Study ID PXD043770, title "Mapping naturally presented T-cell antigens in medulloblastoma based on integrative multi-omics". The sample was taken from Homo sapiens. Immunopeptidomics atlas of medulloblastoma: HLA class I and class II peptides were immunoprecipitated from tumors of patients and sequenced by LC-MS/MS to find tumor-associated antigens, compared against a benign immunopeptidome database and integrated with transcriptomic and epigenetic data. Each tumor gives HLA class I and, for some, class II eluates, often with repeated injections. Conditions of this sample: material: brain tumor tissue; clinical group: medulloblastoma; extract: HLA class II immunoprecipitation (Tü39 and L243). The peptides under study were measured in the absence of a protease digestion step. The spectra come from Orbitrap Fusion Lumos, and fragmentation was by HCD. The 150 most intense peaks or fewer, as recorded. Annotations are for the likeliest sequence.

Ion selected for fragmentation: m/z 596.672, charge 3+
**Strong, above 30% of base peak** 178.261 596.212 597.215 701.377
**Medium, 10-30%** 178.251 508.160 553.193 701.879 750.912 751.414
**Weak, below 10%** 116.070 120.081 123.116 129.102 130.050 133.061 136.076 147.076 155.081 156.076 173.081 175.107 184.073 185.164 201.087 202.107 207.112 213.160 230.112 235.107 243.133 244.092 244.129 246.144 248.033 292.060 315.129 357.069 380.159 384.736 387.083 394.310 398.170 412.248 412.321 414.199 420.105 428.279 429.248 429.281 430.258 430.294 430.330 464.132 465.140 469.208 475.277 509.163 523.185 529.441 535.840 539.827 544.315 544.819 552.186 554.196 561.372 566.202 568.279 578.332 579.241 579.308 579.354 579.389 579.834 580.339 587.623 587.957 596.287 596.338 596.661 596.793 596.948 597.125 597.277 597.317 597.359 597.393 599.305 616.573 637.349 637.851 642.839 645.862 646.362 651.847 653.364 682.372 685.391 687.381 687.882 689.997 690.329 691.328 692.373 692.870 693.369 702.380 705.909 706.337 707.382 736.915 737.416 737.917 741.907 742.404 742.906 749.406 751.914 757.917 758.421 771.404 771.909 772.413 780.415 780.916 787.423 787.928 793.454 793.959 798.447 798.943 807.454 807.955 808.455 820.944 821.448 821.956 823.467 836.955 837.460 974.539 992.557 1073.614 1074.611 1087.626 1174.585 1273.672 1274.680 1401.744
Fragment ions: 175.107 [y2 +VG] | 701.377 [y7] | 780.916 [y14^2] | 1087.626 [b9] | 544.315 [b9^2] | 579.834 [b10^2 +A] | 637.349 [b11^2 +D] | 1401.744 [b12 +Q] | 750.912 [b13^2 +V] | 807.454 [b14^2 +L] | 821.448 [y15-18^2] | 692.373 [b12-18^2] | 692.870 [b12-17^2] | 741.907 [b13-18^2] | 742.404 [b13-17^2] | 798.447 [b14-18^2] | 315.129 [internal-ADQ] | 414.199 [internal-VADQ] | 120.081 [imm(F)] | 544.819 [b9^2+i] | 580.339 [b10^2+i] | 637.851 [b11^2+i] | 693.369 [b12-17^2+i] | 702.380 [y7+i] | 742.906 [b13-17^2+i] | 751.414 [b13^2+i] | 751.914 [b13^2+2i] | 798.943 [b14-18^2+i] | 807.955 [b14^2+i] | 808.455 [b14^2+2i] | 821.956 [y15-18^2+i]
Hits: {"KVEVFRQTVADQVLVG": "90%"}
Modified residues: none | Molecular formula: C80H134N22O24 | Bond coverage: 7 of 15 | Protein's organism: Homo sapiens | Precursor neutral mass: 1786.994 Da